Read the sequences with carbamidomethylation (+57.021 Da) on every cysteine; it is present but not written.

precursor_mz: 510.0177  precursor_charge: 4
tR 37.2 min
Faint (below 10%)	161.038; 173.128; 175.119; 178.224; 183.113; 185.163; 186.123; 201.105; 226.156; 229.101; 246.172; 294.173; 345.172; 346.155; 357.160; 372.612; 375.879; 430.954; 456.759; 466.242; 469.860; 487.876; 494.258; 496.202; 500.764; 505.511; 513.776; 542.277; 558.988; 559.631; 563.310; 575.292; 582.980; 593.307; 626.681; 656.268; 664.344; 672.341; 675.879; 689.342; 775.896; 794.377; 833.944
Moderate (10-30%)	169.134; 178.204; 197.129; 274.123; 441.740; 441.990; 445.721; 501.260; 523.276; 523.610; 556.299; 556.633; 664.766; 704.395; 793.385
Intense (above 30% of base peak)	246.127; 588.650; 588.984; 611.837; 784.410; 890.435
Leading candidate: CLPVCGKPVNPVEQRQR (confidence 99%)
Mods: only the fixed ones
Calculated monoisotopic mass: 2036.0408 Da
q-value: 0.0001
Taxon: Macaca mulatta
Observed mass: 2036.042 Da
Order not fixed by the main ion series: C1-L2, P11-E13, Q14-Q16
Fragment matches:
169.134 → internal PV-CO
175.119 → y1+
186.123 → internal GK
197.129 → internal PV
226.156 → internal KP
246.127 → a2+
274.123 → b2+
294.173 → y4++
346.155 → internal CGK
357.160 → internal PVC
375.879 → y9+++
441.740 → y15++++
441.990 → y15++++ M+1
456.759 → y7++
505.511 → precursor-H2O++++
513.776 → y8++
523.276 → y13+++
523.610 → y13+++ M+1
542.277 → internal PVCGK
556.299 → y14+++
556.633 → y14+++ M+1
563.310 → y9++
588.650 → y15+++
588.984 → y15+++ M+1
611.837 → y10++
675.879 → y11++
704.395 → y12++
775.896 → y13-NH3++
784.410 → y13++
833.944 → y14++

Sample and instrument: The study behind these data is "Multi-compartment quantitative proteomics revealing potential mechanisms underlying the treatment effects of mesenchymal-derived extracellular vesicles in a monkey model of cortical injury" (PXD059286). The sample was sourced from Macaca mulatta. Experimental condition: material: depleted plasma; health: cortical injury of primary motor cortex; time: 14 days after injury (before second infusion). Proteins were cut into peptides with trypsin. Precursors were fragmented using HCD; instrument: Orbitrap Fusion Lumos.